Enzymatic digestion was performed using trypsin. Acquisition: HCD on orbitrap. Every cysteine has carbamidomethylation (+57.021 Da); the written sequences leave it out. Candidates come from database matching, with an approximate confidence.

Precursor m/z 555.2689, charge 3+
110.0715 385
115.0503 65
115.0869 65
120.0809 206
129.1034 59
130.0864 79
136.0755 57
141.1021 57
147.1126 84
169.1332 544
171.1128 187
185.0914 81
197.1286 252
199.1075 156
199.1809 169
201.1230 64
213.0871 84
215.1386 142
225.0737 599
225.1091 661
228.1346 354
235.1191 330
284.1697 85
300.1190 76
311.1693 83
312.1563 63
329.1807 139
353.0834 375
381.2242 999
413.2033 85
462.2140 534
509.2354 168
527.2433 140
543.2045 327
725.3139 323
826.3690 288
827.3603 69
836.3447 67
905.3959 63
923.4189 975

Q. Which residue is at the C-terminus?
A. The residue is lysine (K).

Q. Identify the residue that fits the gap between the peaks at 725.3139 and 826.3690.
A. A difference of 101.0551 is observed; it matches threonine (T), residue mass 101.0477.

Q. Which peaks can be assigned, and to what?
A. [(147.1126, "y1"), (284.1697, "y2"), (381.2242, "y3"), (725.3139, "y7"), (826.3690, "y8"), (923.4189, "y9"), (462.2140, "y9²⁺"), (115.0503, "b2"), (228.1346, "b3"), (329.1807, "b4"), (129.1034, "y1-H2O"), (130.0864, "y1-NH3"), (311.1693, "b4-H2O"), (527.2433, "b6-H2O"), (169.1332, "internal PV-CO"), (171.1128, "internal GL"), (185.0914, "internal DP-CO"), (197.1286, "internal PV"), (199.1075, "internal PT"), (213.0871, "internal DP"), (215.1386, "internal LT"), (235.1191, "internal PH"), (312.1563, "internal DPV"), (413.2033, "internal TDPV"), (543.2045, "internal PTGGDD"), (110.0715, "Imm-H")]

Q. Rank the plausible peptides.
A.
1. GGLTTDPVPTGGDDPHK - near certain

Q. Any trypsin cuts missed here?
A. None present.

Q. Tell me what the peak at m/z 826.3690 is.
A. The ion y8 gives the peak at m/z 826.3690; it corresponds to the last 8 residues (TGGDDPHK), charge 1+.